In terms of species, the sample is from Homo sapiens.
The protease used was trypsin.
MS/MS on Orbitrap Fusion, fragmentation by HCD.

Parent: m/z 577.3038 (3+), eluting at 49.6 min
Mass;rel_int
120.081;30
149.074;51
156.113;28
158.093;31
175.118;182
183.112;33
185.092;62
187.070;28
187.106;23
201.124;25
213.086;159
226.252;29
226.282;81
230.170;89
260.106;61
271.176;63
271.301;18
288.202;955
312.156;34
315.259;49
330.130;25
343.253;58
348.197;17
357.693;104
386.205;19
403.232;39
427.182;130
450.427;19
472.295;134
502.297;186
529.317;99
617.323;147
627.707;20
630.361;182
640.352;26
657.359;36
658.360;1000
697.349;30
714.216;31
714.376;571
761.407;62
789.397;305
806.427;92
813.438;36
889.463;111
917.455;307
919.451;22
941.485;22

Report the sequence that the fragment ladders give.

The precursor appears at m/z 577.3038 with charge 3+; its neutral mass is 1728.890 Da.

y ladder (C-terminus first), start = water + proton (19.018):
y1 175.118: +156.100 = R
y2 288.202: +113.084 = L/I
y3 403.232: +115.030 = D
y4 502.297: +99.065 = V
y5 617.323: +115.026 = D
y6 714.376: +97.053 = P
y7 813.438: +99.062 = V
Subtract the last y ion from the whole peptide (MH+): 916.46 = an unresolved gap

Reading the b ions from the N-terminus, with a proton (1.007) as the start:
b1 343.253: +342.246 = L/I with the terminal +229.16
b2 472.295: +129.042 = E
b3 529.317: +57.022 = G
b4 658.360: +129.043 = E
b5 789.397: +131.037 = M
b6 917.455: +128.058 = Q

Spectrum assigned to (+229.16)-IEGEMQVPDVDIR (calc. 1728.892 Da). The mass differences alone cannot distinguish L from I.

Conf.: near certain
Labelled peaks: {"658.36": "b4", "288.20": "y2", "714.38": "y6", "917.46": "b6", "789.40": "b5", "502.30": "y4", "175.12": "y1", "630.36": "a4", "213.09": "internal PD", "617.32": "y5", "472.30": "b2", "427.18": "internal PDVD", "889.46": "a6", "357.69": "y6++", "529.32": "b3", "230.17": "cleaved tag", "271.18": "y2-NH3", "761.41": "a5", "185.09": "internal PD-CO", "260.11": "internal MQ", "343.25": "b1", "315.26": "a1", "403.23": "y3", "813.44": "y7", "312.16": "internal VPD", "158.09": "y1-NH3", "697.35": "y6-NH3", "187.07": "internal EG", "640.35": "b4-H2O", "330.13": "internal DVD", "386.21": "y3-NH3"}